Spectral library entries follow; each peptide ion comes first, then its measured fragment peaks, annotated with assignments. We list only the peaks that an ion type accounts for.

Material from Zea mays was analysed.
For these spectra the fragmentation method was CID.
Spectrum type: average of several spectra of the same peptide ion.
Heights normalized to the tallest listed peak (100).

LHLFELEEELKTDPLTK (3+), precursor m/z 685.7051
364.23 32 b3
458.29 81 y4
640.34 23 b5
648.00 58 y16+++
674.36 47 y6
708.37 13 y12++
753.42 14 b6
772.90 20 y13++
799.40 37 b13++
802.45 25 y7
846.43 52 y14++
902.97 100 y15++
1140.54 14 b9
Estimated confidence: 99%

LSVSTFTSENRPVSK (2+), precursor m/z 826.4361
234.14 38 y2
430.26 37 y4
617.32 13 b6-H2O
624.31 30 y11-H2O++
700.41 14 y6
717.36 42 y13-H2O++
718.35 26 b7-H2O
769.88 27 y14++
817.41 15 parent-H2O++
829.44 17 y7
916.47 19 y8
917.46 20 y8 iso1
1017.51 55 y9
1066.49 24 b10
1164.59 100 y10
1222.59 48 b11
1352.66 58 y12
Estimated confidence: 99%

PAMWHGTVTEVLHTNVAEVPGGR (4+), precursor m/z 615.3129
289.16 11 y3
369.18 10 y4-NH3
386.21 100 y4
391.17 13 b7++
485.27 28 y5
555.75 14 b10++
558.93 11 b15+++
568.79 13 y11++
605.29 6 b11++
685.35 54 y7
739.38 6 y14++
781.33 12 b7
784.42 28 y8
789.91 12 y15++
828.89 8 b15-H2O++
862.37 7 b8-H2O
880.41 6 b8
887.42 53 b16++
898.46 24 y9
918.47 17 y18++
922.95 19 b17++
978.96 7 b18-NH3++
981.45 10 b9
987.48 17 b18++
999.51 23 y10
1136.56 12 y11
Estimated confidence: 99%